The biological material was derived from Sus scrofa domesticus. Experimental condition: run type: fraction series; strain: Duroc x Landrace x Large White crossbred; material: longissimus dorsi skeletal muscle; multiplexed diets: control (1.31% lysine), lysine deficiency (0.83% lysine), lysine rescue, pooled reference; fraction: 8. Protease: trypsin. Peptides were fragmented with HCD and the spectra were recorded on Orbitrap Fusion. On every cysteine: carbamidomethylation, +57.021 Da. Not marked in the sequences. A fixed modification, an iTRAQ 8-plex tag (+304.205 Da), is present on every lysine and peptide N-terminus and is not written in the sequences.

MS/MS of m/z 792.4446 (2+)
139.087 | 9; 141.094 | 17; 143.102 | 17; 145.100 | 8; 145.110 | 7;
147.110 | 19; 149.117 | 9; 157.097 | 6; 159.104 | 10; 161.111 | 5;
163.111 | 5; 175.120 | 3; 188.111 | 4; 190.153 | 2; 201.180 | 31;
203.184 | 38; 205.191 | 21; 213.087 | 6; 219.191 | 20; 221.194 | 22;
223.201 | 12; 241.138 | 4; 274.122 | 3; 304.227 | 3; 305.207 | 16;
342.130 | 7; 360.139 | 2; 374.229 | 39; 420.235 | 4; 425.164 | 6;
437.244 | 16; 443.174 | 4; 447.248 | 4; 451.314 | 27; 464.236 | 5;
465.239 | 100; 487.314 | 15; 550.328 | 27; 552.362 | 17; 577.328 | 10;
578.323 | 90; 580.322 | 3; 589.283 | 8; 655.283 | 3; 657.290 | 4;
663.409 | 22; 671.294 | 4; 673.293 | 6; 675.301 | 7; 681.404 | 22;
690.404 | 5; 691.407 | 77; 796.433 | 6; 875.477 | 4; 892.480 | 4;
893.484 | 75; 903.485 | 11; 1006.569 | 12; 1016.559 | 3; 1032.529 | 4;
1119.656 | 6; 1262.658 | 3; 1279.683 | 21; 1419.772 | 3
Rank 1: CIIPN(deam)ETK
Chance of being right: 0.50
Other possibilities: CLIPN(deam)ETK (confidence 0.50)
Peak assignments (first sequence): b(1) 465.239, b(2) 578.323, b(3) 691.407, y(5) 893.484, y(1) 451.314, a(2) 550.328, a(3) 663.409, y(3) 681.404, y(2) 552.362, a(1) 437.244, y(6) 1006.569, b(5) 903.485, int. PN(deam)E 342.130, y(4) 796.433, y(7) 1119.656, int. PN(deam) 213.087, y(5)-H2O 875.477, int. PN(deam)ET 443.174, b(6) 1032.529, y(5) 2+ 447.248